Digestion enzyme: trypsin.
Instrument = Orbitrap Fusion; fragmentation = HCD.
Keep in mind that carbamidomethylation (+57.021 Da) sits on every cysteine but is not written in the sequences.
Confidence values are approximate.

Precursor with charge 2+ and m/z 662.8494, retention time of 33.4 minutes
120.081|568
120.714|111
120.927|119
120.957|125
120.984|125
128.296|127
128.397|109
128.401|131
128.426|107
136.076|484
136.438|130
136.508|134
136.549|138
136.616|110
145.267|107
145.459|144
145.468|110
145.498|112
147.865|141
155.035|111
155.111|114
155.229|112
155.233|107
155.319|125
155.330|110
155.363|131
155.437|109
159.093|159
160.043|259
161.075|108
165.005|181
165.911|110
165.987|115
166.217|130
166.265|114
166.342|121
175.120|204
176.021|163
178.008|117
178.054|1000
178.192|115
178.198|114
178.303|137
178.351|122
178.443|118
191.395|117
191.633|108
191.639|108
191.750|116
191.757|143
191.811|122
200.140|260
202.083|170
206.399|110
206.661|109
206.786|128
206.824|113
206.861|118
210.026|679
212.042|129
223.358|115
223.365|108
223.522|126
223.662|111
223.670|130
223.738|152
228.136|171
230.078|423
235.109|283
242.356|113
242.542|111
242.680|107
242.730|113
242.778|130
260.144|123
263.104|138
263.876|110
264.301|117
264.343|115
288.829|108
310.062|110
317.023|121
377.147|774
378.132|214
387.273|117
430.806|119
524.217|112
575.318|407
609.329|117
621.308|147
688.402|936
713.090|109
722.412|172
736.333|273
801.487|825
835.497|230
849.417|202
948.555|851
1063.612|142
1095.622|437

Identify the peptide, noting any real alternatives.
NDFFILSELAR, 99%

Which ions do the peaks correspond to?
175.120: y1+; 575.318: y5+; 688.402: y6+; 801.487: y7+; 948.555: y8+; 1095.622: y9+; 230.078: b2+; 377.147: b3+; 524.217: b4+; 202.083: a2+; 120.081: imm. F

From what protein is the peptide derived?
cysteine desulfurase (KsCSTR_30800, A0A6G7GT36, Kuenenia stuttgartiensis), residues 482 to 492; the same sequence is also encoded elsewhere (other genes: 2).

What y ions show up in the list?
y1, y5, y6, y7, y8 and y9.